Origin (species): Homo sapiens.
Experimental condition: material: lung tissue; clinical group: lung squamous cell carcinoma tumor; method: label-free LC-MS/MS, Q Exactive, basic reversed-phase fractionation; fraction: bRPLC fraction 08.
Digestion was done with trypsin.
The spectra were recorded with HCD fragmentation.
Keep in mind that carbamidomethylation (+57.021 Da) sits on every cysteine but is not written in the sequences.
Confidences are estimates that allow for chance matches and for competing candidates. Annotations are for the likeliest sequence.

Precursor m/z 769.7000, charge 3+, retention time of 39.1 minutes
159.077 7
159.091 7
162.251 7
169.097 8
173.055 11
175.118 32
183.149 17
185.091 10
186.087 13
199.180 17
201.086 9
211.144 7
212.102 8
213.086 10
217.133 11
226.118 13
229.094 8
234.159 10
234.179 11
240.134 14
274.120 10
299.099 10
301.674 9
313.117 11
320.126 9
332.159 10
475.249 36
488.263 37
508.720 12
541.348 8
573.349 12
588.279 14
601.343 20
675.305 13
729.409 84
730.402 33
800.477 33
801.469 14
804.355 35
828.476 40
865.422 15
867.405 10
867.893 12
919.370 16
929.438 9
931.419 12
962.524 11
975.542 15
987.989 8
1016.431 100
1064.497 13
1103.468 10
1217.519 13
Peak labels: {"y1 +R": 175.118, "y4 +SYY": 588.279, "y5 +S": 675.305, "y6 +E": 804.355, "y7 +D": 919.370, "y8 +P": 1016.431, "y8++": 508.720, "y9 +S": 1103.468, "y10 +N": 1217.519, "b4": 488.263, "b5 +L": 601.343, "b6 +Q": 729.409, "b7 +V": 828.476, "b8 +F": 975.542, "a5": 573.349, "a7": 800.477, "internal-SP": 185.091, "internal-PD": 213.086, "internal-NN": 229.094, "internal-SPF": 332.159}
First choice: RSPFLQVFNNSPDESSYYR at M+1, probability 90%
Chemical formula: C103H148N28O33; Intensity explained: 57%; Species: Homo sapiens; Order taken from the database: R1-F4, S16-Y18